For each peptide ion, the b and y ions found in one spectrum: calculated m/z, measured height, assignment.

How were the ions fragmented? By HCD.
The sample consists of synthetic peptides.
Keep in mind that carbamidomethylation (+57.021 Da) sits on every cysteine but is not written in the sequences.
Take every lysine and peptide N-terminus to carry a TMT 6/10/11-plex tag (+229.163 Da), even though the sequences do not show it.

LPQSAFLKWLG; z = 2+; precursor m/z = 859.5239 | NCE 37
1. 343.254=92 [b1]
2. 440.307=2 [b2]
3. 568.366=7 [b3]
4. 655.398=6 [b4]
5. 672.426=33 [b8^2]
6. 688.400=6 [y10^2]
7. 726.435=10 [b5]
8. 732.461=30 [y4]
9. 765.466=22 [b9^2]
10. 822.008=12 [b10^2]
11. 873.503=16 [b6]
12. 986.587=13 [b7]
13. 992.613=19 [y6]
14. 1063.650=11 [y7]
15. 1150.682=22 [y8]
16. 1278.741=6 [y9]
17. 1375.794=100 [y10]

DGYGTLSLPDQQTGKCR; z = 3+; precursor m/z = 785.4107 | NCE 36
1. 175.119=23 [y1]
2. 335.150=3 [y2]
3. 345.197=100 [b1]
4. 346.707=2 [y3^2]
5. 375.218=3 [y4^2]
6. 402.219=3 [b2]
7. 425.742=5 [y5^2]
8. 489.771=4 [y6^2]
9. 553.801=73 [y7^2]
10. 565.282=8 [b3]
11. 622.303=8 [b4]
12. 659.840=45 [y9^2]
13. 716.382=10 [y10^2]
14. 723.351=23 [b5]
15. 749.429=30 [y4]
16. 759.898=9 [y11^2]
17. 816.440=6 [y12^2]
18. 836.435=15 [b6]
19. 850.477=8 [y5]
20. 866.964=3 [y13^2]
21. 895.475=11 [y14^2]
22. 923.467=33 [b7]
23. 977.007=5 [y15^2]
24. 978.535=9 [y6]
25. 1005.517=53 [y16^2]
26. 1010.541=4 [b15^2]
27. 1036.551=25 [b8]
28. 1090.557=15 [b16^2]
29. 1106.594=21 [y7]
30. 1221.621=7 [y8]
31. 1248.631=18 [b10]
32. 1318.673=58 [y9]
33. 1431.758=4 [y10]
34. 1518.790=8 [y11]

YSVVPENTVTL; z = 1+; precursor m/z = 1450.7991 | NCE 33
1. 393.234=10 [b1]
2. 480.266=26 [b2]
3. 579.334=76 [b3]
4. 678.402=100 [b4]
5. 773.404=6 [y7]
6. 775.455=1 [b5]
7. 872.472=2 [y8]
8. 904.498=6 [b6]
9. 1018.541=7 [b7]
10. 1119.588=8 [b8]
11. 1218.657=5 [b9]
12. 1319.704=4 [b10]

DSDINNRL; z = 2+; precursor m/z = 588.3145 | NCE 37
1. 132.102=2 [y1]
2. 288.203=3 [y2]
3. 345.197=22 [b1]
4. 402.246=4 [y3]
5. 432.229=6 [b2]
6. 516.289=23 [y4]
7. 522.767=25 [b7^2]
8. 547.256=100 [b3]
9. 629.373=53 [y5]
10. 660.340=23 [b4]
11. 744.400=3 [y6]
12. 774.383=19 [b5]
13. 831.432=25 [y7]
14. 888.426=9 [b6]

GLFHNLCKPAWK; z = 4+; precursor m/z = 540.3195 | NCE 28
1. 281.681=1 [y2^2]
2. 342.705=46 [b4^2]
3. 363.239=1 [y5^3]
4. 365.726=19 [y4^2]
5. 376.276=14 [y1]
6. 399.727=100 [b5^2]
7. 400.276=6 [b2]
8. 454.277=1 [y7^3]
9. 456.269=33 [b6^2]
10. 476.944=74 [b8^3]
11. 492.292=3 [y8^3]
12. 509.295=5 [b9^3]
13. 532.974=20 [b10^3]
14. 537.978=10 [y9^3]
15. 544.355=35 [y5^2]
16. 547.344=54 [b3]
17. 562.355=18 [y2]
18. 587.001=1 [y10^3]
19. 595.001=3 [b11^3]
20. 624.370=84 [y6^2]
21. 633.392=7 [y3]
22. 680.912=48 [y7^2]
23. 684.403=14 [b4]
24. 714.913=9 [b8^2]
25. 730.445=47 [y4]
26. 737.934=44 [y8^2]
27. 798.446=2 [b5]

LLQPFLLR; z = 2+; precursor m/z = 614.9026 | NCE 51
1. 175.119=75 [y1]
2. 288.203=9 [y2]
3. 343.254=92 [b1]
4. 401.287=6 [y3]
5. 456.338=92 [b2]
6. 548.355=2 [y4]
7. 584.397=100 [b3]
8. 645.408=13 [y5]
9. 681.450=3 [b4]
10. 773.467=2 [y6]
11. 828.518=4 [b5]
12. 886.551=3 [y7]

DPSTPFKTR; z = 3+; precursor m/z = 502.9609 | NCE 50
1. 175.119=37 [y1]
2. 276.167=7 [y2]
3. 345.197=100 [b1]
4. 439.276=5 [y5^2]
5. 442.250=13 [b2]
6. 489.800=1 [y6^2]
7. 529.282=19 [b3]
8. 533.316=4 [y7^2]
9. 581.843=2 [y8^2]
10. 630.330=10 [b4]
11. 780.493=2 [y4]
12. 874.451=2 [b6]
13. 877.546=8 [y5]
14. 1065.625=3 [y7]

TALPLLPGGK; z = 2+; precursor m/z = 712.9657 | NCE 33
1. 331.218=13 [b1]
2. 376.276=4 [y1]
3. 402.255=40 [b2]
4. 433.297=3 [y2]
5. 455.800=2 [y7^2]
6. 490.319=2 [y3]
7. 512.342=1 [y8^2]
8. 515.339=99 [b3]
9. 587.371=100 [y4]
10. 612.392=3 [b4]
11. 700.456=15 [y5]
12. 725.476=21 [b5]
13. 813.540=3 [y6]
14. 838.560=32 [b6]
15. 910.592=61 [y7]
16. 1023.676=5 [y8]
17. 1094.714=3 [y9]

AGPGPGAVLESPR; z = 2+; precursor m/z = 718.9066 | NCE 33
1. 175.119=20 [y1]
2. 272.172=25 [y2]
3. 301.207=78 [b1]
4. 358.229=70 [b2]
5. 359.204=85 [y3]
6. 455.282=5 [b3]
7. 463.259=7 [y9^2]
8. 488.246=8 [y4]
9. 512.303=25 [b4]
10. 540.296=6 [y11^2]
11. 568.807=12 [y12^2]
12. 601.330=12 [y5]
13. 609.356=1 [b5]
14. 666.377=15 [b6]
15. 700.399=11 [y6]
16. 737.414=52 [b7]
17. 771.436=6 [y7]
18. 828.457=7 [y8]
19. 836.483=54 [b8]
20. 925.510=30 [y9]
21. 949.567=32 [b9]
22. 982.532=15 [y10]
23. 1078.609=69 [b10]
24. 1079.584=71 [y11]
25. 1136.606=100 [y12]
26. 1165.641=27 [b11]
27. 1262.694=10 [b12]

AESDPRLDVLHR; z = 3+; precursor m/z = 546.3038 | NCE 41
1. 175.119=52 [y1]
2. 301.207=11 [b1]
3. 312.178=5 [y2]
4. 425.262=7 [y3]
5. 430.250=14 [b2]
6. 454.775=3 [y7^2]
7. 503.301=100 [y8^2]
8. 517.282=12 [b3]
9. 524.330=23 [y4]
10. 557.291=1 [b8^2]
11. 632.309=99 [b4]
12. 639.357=10 [y5]
13. 752.441=17 [y6]

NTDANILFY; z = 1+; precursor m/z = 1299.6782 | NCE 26
1. 344.213=4 [b1]
2. 445.261=5 [b2]
3. 560.288=32 [b3]
4. 631.325=14 [b4]
5. 745.368=49 [b5]
6. 858.452=86 [b6]
7. 971.536=100 [b7]
8. 1118.604=68 [b8]

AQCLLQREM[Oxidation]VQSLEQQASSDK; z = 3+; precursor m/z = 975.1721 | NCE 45
1. 301.207=38 [b1]
2. 376.276=100 [y1]
3. 429.266=31 [b2]
4. 491.303=18 [y2]
5. 550.316=9 [b7^2]
6. 578.335=22 [y3]
7. 589.297=44 [b3]
8. 614.837=9 [b8^2]
9. 665.367=28 [y4]
10. 702.381=59 [b4]
11. 736.404=29 [y5]
12. 815.465=46 [b5]
13. 864.462=9 [y6]
14. 943.523=30 [b6]
15. 992.521=6 [y7]
16. 1099.624=5 [b7]
17. 1121.564=5 [y8]
18. 1228.667=6 [b8]
19. 1234.648=6 [y9]
20. 1321.680=5 [y10]
21. 1375.702=3 [b9]